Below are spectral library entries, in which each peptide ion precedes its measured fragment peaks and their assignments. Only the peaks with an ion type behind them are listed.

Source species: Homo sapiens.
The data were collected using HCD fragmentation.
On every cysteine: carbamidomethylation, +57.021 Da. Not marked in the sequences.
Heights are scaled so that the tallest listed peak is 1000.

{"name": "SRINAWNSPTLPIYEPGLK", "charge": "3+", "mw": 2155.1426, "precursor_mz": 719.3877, "mzs": [129.1020,130.0862,136.0756,147.1131,155.0814,159.0914,171.1127,181.0969,183.1490,199.1079,202.0815,211.1440,268.1637,364.6967,374.2061,414.2706,421.7164,456.2278,456.7218,458.7604,465.2337,471.2677,503.2494,514.3074,515.3044,525.2980,542.3057,555.2769,612.3156,700.3835,706.3760,728.3829,814.4282,819.4597,842.4249,901.4633,916.5128,929.4579,1029.6045,1109.5471,1127.5581,1212.6423,1227.7020,1240.6412], "intensities": [39,31,31,42,40,144,58,121,193,69,37,101,54,30,32,576,29,44,54,261,109,49,65,29,35,38,129,64,30,33,230,148,31,115,199,107,1000,278,49,185,119,92,98,136], "ion": ["y1-H2O","y1-NH3","imm Y","y1","PG internal","imm W","GL internal","PT-H2O internal","LP-CO internal","PT internal","NS internal","LP internal","PGL internal","b6(2+)","PIY internal","y4","b7(2+)","b8-H2O(2+)","b8-NH3(2+)","y8(2+)","b8(2+)","b4","PIYE internal","a5","y9(2+)","y5-H2O","b5","b10-H2O(2+)","b11-NH3(2+)","a6","y6","b6","a7","y7","b7","a8","y8","b8","y9","b10-H2O","b10","a11","y11","b11"]}
Estimated probability: 0.99

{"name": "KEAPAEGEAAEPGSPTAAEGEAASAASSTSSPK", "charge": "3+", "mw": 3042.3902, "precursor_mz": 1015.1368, "mzs": [102.0550,129.1020,147.1127,155.0808,171.1124,181.0968,199.1070,201.0874,242.1132,244.1653,252.1330,258.1071,270.1434,272.1232,298.1389,331.1965,341.1815,418.2273,470.2225,484.2011,519.2745,527.2450,555.2402,606.3032,626.3004,683.3357,693.3328,711.3248,764.3753,812.3721,835.4146,883.4082,897.3923,922.4423,954.4462,980.9492,993.4800,1055.4998,1064.5206,1083.4900,1193.5497,1250.5768,1306.5675,1324.5917,1379.6256,1450.6400], "intensities": [48,175,51,103,56,182,63,142,159,346,161,165,128,99,135,169,100,109,129,128,57,49,139,111,60,50,301,123,392,56,315,126,131,623,247,312,536,105,358,1000,178,397,61,329,222,175], "ion": ["imm E","y1-H2O","y1","PG internal","PT-CO internal","PT-H2O internal","PT internal","EA internal","PGS internal","y2","PTA-H2O internal","AEG internal","PTA internal","EAA internal","EAP internal","y3","PTAA internal","y4","PTAAE internal","PAEGE internal","y5","PTAAEG internal","PAEGEA internal","y6","b6","b7","y7","b15(2+)","y8","b8","y9","b9","b19(2+)","y10","b10","y22(2+)","y11","a11","y12","b11","y13","y14","b14-H2O","b14","y15","y16"]}
Estimated probability: 0.99

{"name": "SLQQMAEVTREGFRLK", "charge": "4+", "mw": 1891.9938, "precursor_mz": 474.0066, "mzs": [101.0712,102.0551,104.0530,120.0809,129.1022,130.0860,147.1125,173.0922,173.1283,201.0868,201.1234,257.1237,329.1811,369.2201,453.2672,457.2379,503.7922,544.8117,553.3323,588.2808,608.8447,609.3382,617.8481,620.3890,644.3589,653.3671,709.8754,718.8857,749.4265,774.3997,782.9180], "intensities": [170,74,192,186,61,58,64,32,1000,84,208,111,61,33,47,86,241,55,385,42,110,149,686,55,47,780,33,333,48,73,72], "ion": ["imm Q","imm E","imm M","imm F","y1-H2O","y1-NH3","y1","AE-CO internal","a2","AE internal","b2","QQ internal","b3","y9(3+)","y7(2+)","b4","y8(2+)","y9-NH3(2+)","y9(2+)","b5","y10-H2O(2+)","y10-NH3(2+)","y10(2+)","y5","y11-H2O(2+)","y11(2+)","y12-H2O(2+)","y12(2+)","y6","y13-NH3(2+)","y13(2+)"]}
Estimated probability: 0.99

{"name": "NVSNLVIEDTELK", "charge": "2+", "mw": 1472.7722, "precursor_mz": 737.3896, "mzs": [129.1022,130.0862,147.1125,186.1238,202.0824,213.1598,214.1182,228.1341,260.1971,283.1414,315.1671,327.2014,389.2448,490.2890,528.2766,734.3557,847.4441,946.5043,1173.6273,1243.6227,1260.6666], "intensities": [257,223,270,1000,76,51,496,67,80,219,101,55,51,67,73,172,367,316,101,73,359], "ion": ["y1-H2O","y1-NH3","y1","a2","SN internal","LV internal","b2","NL internal","y2","b3-H2O","SNL internal","NLV internal","y3","y4","b5","y6","y7","y8","y10","y11-NH3","y11"]}
Estimated probability: 0.90